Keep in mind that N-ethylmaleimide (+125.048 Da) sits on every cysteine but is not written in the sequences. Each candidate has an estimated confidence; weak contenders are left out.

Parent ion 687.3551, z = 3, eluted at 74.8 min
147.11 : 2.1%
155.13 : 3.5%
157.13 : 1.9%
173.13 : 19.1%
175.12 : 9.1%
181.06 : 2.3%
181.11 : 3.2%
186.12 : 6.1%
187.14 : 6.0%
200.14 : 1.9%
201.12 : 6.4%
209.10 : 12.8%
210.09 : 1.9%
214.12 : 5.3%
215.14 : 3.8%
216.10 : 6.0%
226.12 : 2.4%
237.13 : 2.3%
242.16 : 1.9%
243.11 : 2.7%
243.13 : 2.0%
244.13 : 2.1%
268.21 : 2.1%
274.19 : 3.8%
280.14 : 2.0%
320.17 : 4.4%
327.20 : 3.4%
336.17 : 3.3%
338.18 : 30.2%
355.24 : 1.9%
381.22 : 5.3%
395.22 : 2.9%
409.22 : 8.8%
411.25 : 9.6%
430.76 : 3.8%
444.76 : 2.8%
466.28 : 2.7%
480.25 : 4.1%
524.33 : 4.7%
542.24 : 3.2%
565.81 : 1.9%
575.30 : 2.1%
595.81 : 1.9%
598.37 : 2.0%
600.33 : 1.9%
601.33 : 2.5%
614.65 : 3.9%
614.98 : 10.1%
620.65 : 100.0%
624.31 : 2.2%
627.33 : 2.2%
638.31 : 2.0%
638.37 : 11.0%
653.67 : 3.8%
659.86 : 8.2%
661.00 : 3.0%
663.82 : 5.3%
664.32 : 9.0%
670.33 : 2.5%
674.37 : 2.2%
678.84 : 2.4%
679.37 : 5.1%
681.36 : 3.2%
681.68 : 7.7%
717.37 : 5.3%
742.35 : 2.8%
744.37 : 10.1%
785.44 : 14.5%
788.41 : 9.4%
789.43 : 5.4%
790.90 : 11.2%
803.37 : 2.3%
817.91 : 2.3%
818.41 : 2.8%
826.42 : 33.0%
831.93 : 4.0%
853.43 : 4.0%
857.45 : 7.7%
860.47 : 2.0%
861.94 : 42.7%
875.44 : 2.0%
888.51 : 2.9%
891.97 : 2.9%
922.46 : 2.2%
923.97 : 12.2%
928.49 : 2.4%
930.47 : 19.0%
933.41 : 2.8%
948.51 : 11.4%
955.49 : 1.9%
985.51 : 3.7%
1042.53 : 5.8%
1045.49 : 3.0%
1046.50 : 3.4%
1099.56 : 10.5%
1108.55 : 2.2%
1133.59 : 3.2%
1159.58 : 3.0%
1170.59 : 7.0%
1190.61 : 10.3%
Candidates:
1. TVHAAFDKGGQYFNIHVR (99%)
Mass error: +2.3 ppm; Intensity explained: 65%; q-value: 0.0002; Taxon: Drosophila melanogaster; Neutral mass: 2059.043 Da; Residues whose order the peaks leave open: G10-Q11
Peak identities: a2 = 173.13 | y1 = 175.12 | internal HA-CO = 181.11 | internal KG = 186.12 | b2 = 201.12 | internal HA = 209.10 | internal VH = 237.13 | internal GGQ = 243.11 | internal DK = 244.13 | y2 = 274.19 | internal HAA = 280.14 | b3-H2O = 320.17 | b3 = 338.18 | a4 = 381.22 | b4 = 409.22 | y3 = 411.25 | b5 = 480.25 | y4 = 524.33 | y10 2+ = 595.81 | y16 3+ = 620.65 | b6 = 627.33 | b12 2+ = 638.31 | y5 = 638.37 | y17 3+ = 653.67 | y11 2+ = 659.86 | precursor-H2O 3+ = 681.36 | precursor-NH3 3+ = 681.68 | y12 2+ = 717.37 | b7 = 742.35 | y6 = 785.44 | y13 2+ = 790.90 | y14-NH3 2+ = 817.91 | y14-NH3 2+ 13C = 818.41 | y14 2+ = 826.42 | y15 2+ = 861.94 | y16 2+ = 930.47 | y7 = 948.51 | y9 = 1133.59 | y10 = 1190.61

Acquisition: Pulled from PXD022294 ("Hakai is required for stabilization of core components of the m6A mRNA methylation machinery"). Sample species: Drosophila melanogaster. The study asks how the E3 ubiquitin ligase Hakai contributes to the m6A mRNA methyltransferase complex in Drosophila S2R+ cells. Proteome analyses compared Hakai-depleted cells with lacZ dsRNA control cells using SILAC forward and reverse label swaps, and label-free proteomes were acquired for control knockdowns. Sample details: strain: S2R+; material: cells; silac mix: Hakai knockdown (heavy) vs lacZ control knockdown (light), forward. Peptides were generated by digestion with trypsin. These are HCD spectra acquired on Q Exactive Plus.